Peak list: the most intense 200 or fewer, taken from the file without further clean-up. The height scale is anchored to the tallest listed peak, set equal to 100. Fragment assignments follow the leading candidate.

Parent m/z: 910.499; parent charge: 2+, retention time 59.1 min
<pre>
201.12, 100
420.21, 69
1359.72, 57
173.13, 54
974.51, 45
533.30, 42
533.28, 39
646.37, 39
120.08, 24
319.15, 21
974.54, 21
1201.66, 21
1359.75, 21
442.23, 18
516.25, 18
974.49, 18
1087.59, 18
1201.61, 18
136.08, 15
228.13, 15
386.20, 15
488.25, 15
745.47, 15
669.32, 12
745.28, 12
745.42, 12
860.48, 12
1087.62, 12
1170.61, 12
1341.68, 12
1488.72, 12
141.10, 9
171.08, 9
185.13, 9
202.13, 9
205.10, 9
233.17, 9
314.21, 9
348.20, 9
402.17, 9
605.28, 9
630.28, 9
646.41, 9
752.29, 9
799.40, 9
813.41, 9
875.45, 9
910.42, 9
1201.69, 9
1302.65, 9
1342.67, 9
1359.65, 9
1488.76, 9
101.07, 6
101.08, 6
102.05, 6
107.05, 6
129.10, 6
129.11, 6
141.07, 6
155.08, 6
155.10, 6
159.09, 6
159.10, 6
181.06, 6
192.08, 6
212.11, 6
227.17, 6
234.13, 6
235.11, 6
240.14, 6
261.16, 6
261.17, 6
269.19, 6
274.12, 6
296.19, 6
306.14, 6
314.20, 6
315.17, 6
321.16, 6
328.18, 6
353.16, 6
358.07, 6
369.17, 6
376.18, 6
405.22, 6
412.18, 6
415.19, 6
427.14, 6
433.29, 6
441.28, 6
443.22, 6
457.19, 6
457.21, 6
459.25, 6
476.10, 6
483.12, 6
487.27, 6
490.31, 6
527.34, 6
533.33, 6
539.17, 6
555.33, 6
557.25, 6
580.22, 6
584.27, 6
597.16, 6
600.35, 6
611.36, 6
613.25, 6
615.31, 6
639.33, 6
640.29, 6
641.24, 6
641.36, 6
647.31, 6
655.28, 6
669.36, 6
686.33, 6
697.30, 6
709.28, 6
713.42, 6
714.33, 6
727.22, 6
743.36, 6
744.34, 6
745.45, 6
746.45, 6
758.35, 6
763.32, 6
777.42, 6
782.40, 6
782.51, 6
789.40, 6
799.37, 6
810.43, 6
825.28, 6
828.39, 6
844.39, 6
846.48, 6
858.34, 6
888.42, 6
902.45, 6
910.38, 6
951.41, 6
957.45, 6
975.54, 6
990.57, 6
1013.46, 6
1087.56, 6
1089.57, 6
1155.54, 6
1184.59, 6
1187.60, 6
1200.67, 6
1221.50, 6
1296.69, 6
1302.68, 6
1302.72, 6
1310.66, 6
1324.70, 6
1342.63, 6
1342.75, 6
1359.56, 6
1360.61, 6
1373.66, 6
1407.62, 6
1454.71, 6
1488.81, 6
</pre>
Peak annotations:
mz,ion
319.15,y3+
420.21,y4+
533.30,y5+
646.37,y6+
745.45,y7+
860.48,y8+
974.51,y9+
1087.59,y10+
1201.66,y11+
1302.68,y12+
1359.72,y13+
810.43,y15++
201.12,b2+
314.20,b3+
846.48,b8+
1184.59,y11-NH3+
1341.68,y13-H2O+
1488.76,y14-H2O+
296.19,b3-H2O+
173.13,a2+
205.10,int FG
227.17,int LI
228.13,int NL
328.18,int DVI
442.23,int LNDV
443.22,int TNLN
120.08,Imm-F
202.13,b2+ M+1
1342.67,y13-H2O+ M+1
Top hit: SLIFGTNLNDVIITGDK, 0.99
Modified residues: none
Chemical formula: C81H134N20O27
Share of listed intensity explained: 38%
Cleavages seen: 13 of 16
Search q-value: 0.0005
Protein's organism: Cannabis sativa
Measured neutral mass: 1818.983 Da

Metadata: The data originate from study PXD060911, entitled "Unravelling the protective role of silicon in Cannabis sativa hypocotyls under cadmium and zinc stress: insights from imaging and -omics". In terms of species, the sample is from Cannabis sativa. Proteolysis was carried out with trypsin. Setup: TripleTOF 6600, CID.